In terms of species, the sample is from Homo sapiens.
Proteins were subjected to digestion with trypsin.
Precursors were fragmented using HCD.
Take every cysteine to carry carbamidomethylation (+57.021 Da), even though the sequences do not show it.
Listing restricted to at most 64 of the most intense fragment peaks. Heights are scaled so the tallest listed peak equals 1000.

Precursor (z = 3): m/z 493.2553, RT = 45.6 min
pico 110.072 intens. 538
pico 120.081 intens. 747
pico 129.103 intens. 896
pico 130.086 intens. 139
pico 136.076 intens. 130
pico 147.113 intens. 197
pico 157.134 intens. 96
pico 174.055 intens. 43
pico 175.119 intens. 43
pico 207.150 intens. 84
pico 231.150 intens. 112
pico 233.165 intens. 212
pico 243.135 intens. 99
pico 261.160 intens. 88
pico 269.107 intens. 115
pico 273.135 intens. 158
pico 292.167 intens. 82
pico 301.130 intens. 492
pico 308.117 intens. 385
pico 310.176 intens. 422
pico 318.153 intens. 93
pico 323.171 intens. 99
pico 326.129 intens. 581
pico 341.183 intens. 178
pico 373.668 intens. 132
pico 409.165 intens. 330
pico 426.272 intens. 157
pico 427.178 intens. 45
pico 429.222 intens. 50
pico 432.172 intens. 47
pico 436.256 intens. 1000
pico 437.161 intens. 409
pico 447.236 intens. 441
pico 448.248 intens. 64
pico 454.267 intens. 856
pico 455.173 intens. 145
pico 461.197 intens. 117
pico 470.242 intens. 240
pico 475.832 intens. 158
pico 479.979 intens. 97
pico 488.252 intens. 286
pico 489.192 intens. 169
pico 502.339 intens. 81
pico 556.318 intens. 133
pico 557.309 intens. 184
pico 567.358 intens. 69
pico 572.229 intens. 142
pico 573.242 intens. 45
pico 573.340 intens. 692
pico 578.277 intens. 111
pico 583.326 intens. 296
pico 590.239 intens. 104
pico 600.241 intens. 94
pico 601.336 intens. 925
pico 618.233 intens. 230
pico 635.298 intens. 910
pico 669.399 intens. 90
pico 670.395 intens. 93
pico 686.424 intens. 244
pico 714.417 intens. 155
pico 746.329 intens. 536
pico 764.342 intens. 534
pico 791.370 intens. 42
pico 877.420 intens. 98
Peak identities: 147.113: y1, 310.176: y2, 447.236: y3, 578.277: y4, 635.298: y5, 318.153: y5++, 764.342: y6, 877.420: y7, 341.183: b3, 454.267: b4, 601.336: b5, 714.417: b6, 129.103: y1-H2O, 130.086: y1-NH3, 429.222: y3-H2O, 746.329: y6-H2O, 373.668: y6-H2O++, 323.171: b3-H2O, 436.256: b4-H2O, 583.326: b5-H2O, 292.167: b5-H2O++, 426.272: a4, 573.340: a5, 686.424: a6, 233.165: internal LF-CO, 243.135: internal LE, 261.160: internal LF, 269.107: internal MH, 273.135: internal HY-CO, 301.130: internal HY, 326.129: internal GMH, 432.172: internal MHY, 455.173: internal EGMH, 489.192: internal GMHY, 502.339: internal KLFL, 110.072: imm H, 120.081: imm F, 136.076: imm Y
Likeliest peptide: [-17.0265]-QTKLFLEGMHYK 0.99
PTMs: cyclisation to pyroglutamate on the N-terminus; Molecular formula: C69H104N16O18S; Precursor mass error: +0.4 ppm; Protein match: Rab5 GDP/GTP exchange factor (RABGEF1, Q9UJ41); Species: Homo sapiens; Observed mass: 1476.744 Da; Residues whose order the peaks leave open: Q1-K3